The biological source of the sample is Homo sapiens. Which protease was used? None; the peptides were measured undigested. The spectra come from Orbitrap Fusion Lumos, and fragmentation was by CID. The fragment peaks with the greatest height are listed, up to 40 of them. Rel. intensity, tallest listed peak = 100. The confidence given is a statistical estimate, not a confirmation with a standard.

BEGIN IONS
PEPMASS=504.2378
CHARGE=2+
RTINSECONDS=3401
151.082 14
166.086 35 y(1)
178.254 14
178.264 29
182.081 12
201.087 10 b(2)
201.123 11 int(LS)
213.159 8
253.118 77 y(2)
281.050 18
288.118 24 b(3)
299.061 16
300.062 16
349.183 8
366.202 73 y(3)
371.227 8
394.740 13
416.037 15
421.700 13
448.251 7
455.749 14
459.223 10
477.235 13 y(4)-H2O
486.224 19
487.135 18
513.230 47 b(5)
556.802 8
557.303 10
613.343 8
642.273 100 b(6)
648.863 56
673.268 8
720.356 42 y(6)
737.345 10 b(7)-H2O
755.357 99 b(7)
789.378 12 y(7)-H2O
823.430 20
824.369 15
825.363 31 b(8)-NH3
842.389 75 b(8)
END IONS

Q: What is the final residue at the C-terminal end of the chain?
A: Phenylalanine, F.

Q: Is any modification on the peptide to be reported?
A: None.

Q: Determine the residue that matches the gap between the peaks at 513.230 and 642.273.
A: Gap 129.043: glutamate (E), residue mass 129.043.

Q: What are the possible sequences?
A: AESPQELSF (99%)

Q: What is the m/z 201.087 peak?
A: Assignment for m/z 201.087: b(2), i.e. the first 2 residues (AE), charge 1+.

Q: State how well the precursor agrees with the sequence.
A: Theory gives m/z 504.2376; the error is then +0.3 ppm.